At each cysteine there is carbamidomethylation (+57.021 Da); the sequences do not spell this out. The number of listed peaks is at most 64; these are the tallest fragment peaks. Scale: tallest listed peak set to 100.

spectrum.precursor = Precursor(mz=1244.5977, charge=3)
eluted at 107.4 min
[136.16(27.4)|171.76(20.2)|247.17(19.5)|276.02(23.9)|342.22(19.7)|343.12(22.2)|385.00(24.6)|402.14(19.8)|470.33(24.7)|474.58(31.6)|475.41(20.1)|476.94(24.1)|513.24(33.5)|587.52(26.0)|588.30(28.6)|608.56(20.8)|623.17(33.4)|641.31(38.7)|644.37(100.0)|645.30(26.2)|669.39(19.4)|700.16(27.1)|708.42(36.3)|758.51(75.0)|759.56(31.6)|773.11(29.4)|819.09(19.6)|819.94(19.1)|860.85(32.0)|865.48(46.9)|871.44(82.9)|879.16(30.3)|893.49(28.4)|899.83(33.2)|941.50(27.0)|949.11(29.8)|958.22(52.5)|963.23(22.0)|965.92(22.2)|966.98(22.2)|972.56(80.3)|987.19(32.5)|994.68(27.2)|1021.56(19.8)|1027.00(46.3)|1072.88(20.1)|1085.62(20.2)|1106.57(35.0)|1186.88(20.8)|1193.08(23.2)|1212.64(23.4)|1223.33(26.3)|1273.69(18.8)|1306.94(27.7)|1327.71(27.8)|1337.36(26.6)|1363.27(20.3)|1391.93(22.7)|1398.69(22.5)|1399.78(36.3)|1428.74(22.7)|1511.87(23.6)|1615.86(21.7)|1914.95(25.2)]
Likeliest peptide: LGEADEIAHAVEYLASDEAGFVNGSTLTINGGQHFV, very likely, 90%
Mods: none
Elemental formula: C164H247N43O57
Calculated mass: 3730.7751 Da
Intensity explained: 35%
Bond coverage: 13 of 35
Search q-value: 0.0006
Precursor neutral mass: 3730.771 Da
Residues whose order the peaks leave open: L1-A10, E12-Y13, A15-G20, F21-G24, S25-T26, G32-Q33, H34-V36
What each peak is: 644.37 y6 | 871.44 y8 | 972.56 y9 | 758.51 y7 | 1106.57 b11 | 759.56 y7 iso1 | 136.16 immonium Y | 700.16 b13²⁺ | 645.30 y6 iso1 | 587.52 y5 | 1511.87 b14 | 1398.69 b13 or y27²⁺ | 1363.27 y26²⁺ | 1085.62 y10 | 402.14 y3 | 1021.56 b20²⁺ | 247.17 y2-H2O | 1273.69 y12

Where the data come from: The origin of the sample is Methylorubrum extorquens PA1. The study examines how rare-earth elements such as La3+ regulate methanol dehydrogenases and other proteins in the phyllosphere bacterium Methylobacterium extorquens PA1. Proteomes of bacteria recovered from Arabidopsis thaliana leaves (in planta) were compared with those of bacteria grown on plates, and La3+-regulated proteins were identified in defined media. Sample conditions: strain: PA1; material: bacterial cells. Proteins were proteolysed with trypsin. Instrument used: Orbitrap Fusion. Fragmentation used: HCD. Expect fragment mass errors of up to 0.5 m/z.